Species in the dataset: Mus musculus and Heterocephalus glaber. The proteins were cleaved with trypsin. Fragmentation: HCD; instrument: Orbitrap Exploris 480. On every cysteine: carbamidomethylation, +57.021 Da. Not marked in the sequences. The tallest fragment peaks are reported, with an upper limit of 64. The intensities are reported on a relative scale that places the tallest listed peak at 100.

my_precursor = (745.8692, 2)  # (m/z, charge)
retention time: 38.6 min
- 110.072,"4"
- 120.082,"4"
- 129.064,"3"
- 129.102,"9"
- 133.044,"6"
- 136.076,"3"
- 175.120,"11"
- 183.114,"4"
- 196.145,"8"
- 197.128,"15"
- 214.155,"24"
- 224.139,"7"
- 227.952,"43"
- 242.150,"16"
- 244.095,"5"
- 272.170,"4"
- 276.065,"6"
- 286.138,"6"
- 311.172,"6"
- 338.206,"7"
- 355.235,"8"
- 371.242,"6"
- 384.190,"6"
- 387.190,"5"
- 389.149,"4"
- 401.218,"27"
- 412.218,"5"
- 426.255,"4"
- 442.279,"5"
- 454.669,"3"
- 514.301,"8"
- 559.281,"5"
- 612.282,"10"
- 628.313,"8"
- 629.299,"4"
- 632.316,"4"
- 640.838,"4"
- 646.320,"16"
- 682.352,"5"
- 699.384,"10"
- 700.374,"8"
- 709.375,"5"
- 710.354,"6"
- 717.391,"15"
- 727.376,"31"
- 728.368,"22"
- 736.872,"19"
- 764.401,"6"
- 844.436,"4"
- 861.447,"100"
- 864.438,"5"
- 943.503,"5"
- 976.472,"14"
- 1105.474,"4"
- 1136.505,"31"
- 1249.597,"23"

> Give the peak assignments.
175.12 is y1 +R; 401.22 is y3 +PE; 514.30 is y4 +I; 764.40 is y6 +SY; 861.45 is y7 +P; 976.47 is y8 +D; 1136.51 is y9 +C; 1249.60 is y10 +I; 242.15 is b2 +QL; 355.24 is b3 +I; 384.19 is y3-NH3; 844.44 is y7-NH3; 224.14 is b2-H2O; 338.21 is b3-NH3; 612.28 is b5-H2O; 214.16 is a2; 736.87 is p-H2O²⁺; 276.07 is internal-CD; 389.15 is internal-ICD; 133.04 is Imm-C(cam); 136.08 is Imm-Y

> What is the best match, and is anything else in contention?
QLICDPSYIPER - almost certain, 99%

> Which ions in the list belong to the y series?
y1, y3, y4, y6, y7, y8, y9 and y10.

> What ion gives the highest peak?
m/z 861.447 is identified as y7, representing the last 7 residues (PSYIPER), charge 1+.